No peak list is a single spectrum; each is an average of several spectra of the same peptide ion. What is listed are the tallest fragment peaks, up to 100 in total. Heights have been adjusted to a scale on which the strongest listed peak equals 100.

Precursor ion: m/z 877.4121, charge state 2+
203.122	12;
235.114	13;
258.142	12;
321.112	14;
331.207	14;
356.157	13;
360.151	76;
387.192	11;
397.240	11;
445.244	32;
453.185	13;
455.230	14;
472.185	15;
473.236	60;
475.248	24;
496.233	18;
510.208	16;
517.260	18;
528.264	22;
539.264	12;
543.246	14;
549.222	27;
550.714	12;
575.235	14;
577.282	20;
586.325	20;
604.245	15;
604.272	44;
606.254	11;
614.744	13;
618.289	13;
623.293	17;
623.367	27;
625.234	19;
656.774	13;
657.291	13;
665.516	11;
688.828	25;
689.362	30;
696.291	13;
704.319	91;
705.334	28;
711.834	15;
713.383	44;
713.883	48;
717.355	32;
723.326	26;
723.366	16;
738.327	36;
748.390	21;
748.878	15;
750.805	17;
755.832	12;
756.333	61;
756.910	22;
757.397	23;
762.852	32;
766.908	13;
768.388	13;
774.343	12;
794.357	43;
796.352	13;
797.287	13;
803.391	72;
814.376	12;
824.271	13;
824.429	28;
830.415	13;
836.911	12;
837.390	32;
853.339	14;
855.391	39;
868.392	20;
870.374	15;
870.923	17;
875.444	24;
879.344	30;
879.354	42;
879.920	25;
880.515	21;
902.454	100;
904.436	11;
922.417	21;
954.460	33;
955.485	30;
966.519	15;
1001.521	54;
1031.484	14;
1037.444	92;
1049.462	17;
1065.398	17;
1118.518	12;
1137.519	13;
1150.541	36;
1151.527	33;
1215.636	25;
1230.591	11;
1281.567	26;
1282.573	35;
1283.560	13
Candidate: MVEIMIN[+0.9840]QASTC[+57.0215]DLK
Conf.: 95%
Other candidates: none found
Mods: deamidation on N7 and carbamidomethylation on C12
Bonds covered: 8 of 14
Residues whose order the peaks leave open: M1-E3, T11-K15
Assigned peaks: 203.12 a2+; 360.15 b3+; 445.24 a4+; 453.19 y8-NH3++; 455.23 b4-H2O+; 473.24 b4+; 510.21 y9-H2O++; 604.27 b5+; 618.29 y5-H2O+; 688.83 y12-H2O++; 689.36 a6+; 705.33 y6-H2O+; 717.36 b6+; 723.33 y6+; 794.36 y7+; 803.39 y14-NH3++; 814.38 b7-H2O+; 868.39 p-H2O++; 922.42 y8+; 1031.48 b9+; 1037.44 y9+; 1118.52 b10+; 1150.54 y10+; 1151.53 y10+ isotope; 1281.57 y11+; 1282.57 y11+ isotope; 1283.56 y11+ 2nd isotope

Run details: The sample was taken from Zea mays. MS2 fragmentation method: CID.